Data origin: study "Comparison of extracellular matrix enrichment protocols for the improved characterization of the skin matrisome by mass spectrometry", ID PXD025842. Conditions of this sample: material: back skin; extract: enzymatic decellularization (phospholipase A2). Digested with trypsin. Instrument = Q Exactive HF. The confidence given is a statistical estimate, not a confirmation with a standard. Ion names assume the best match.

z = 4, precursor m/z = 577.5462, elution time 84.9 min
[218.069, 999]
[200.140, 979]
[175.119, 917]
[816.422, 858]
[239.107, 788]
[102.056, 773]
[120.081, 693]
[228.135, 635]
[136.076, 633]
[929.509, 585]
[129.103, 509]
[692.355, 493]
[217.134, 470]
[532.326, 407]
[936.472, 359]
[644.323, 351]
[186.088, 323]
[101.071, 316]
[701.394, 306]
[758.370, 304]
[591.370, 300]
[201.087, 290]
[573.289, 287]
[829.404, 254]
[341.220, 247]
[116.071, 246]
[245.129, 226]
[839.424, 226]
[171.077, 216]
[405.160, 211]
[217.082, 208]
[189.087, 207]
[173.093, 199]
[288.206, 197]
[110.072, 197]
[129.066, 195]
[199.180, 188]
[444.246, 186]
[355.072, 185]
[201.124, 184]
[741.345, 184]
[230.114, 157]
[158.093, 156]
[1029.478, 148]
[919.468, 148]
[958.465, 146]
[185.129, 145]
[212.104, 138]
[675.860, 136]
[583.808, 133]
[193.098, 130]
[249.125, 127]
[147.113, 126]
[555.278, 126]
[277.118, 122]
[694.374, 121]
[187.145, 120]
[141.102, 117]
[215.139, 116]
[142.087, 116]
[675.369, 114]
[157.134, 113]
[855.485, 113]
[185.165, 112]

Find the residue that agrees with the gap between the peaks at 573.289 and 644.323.
Subtraction gives 71.034, which matches the residue mass of alanine (A) (71.037).

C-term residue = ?
Arginine [R].

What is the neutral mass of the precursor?
In daltons, 2306.156, from (m/z − 1.00728) × 4.

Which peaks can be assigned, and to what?
y1 +R = 175.119 | y4 +FLR = 591.370 | y7 +ETD = 936.472 | y11++ = 675.369 | y14+++ +NAE = 555.278 | b4 = 444.246 | b5 +E = 573.289 | b6 +A = 644.323 | b7 +N = 758.370 | b8 +A = 829.404 | b9 +E = 958.465 | b10 +A = 1029.478 | y1-NH3 = 158.093 | y7-NH3 = 919.468 | b7-NH3 = 741.345 | immonium Q = 101.071 | immonium E = 102.056 | immonium F = 120.081

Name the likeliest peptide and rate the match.
KSDLEANAEALTQETDFLRR
Confidence: 99%

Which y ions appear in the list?
y1, y4, y7, y11 and y14.

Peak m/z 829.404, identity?
That's b8 at m/z 829.404, in other words the first 8 residues (KSDLEANA), charge 1+.